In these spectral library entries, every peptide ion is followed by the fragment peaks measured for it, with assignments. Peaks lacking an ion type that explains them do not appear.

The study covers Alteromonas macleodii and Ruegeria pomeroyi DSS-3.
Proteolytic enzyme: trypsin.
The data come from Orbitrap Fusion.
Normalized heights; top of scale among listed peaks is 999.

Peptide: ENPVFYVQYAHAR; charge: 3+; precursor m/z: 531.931
158.092 (86) [y1-17] 169.133 (999) [PV-28 internal] 175.119 (483) [y1] 197.128 (584) [PV internal] 216.098 (88) [a2] 219.149 (88) [VF-28 internal] 226.082 (386) [b2-18] 227.065 (121) [b2-17]
228.133 (116) [VQ internal] 244.093 (233) [b2] 246.155 (216) [y2] 247.143 (87) [VF internal] 283.144 (476) [FY-28 internal] 311.138 (328) [FY internal] 311.171 (88) [NPV internal] 323.135 (120) [b3-18]
344.196 (198) [PVF internal] 364.678 (159) [y6-17^2+] 383.214 (284) [y3] 391.198 (96) [YVQ internal] 410.207 (94) [VFY internal] 422.202 (90) [b4-18] 422.722 (128) [y7^2+] 454.250 (426) [y4]
504.259 (152) [y8^2+] 507.259 (167) [PVFY internal] 577.791 (210) [y9^2+] 617.316 (680) [y5] 728.341 (132) [y6-17] 745.373 (713) [y6] 844.441 (599) [y7] 1007.502 (308) [y8]
1154.573 (376) [y9]
Confidence in the match: almost certain, 99%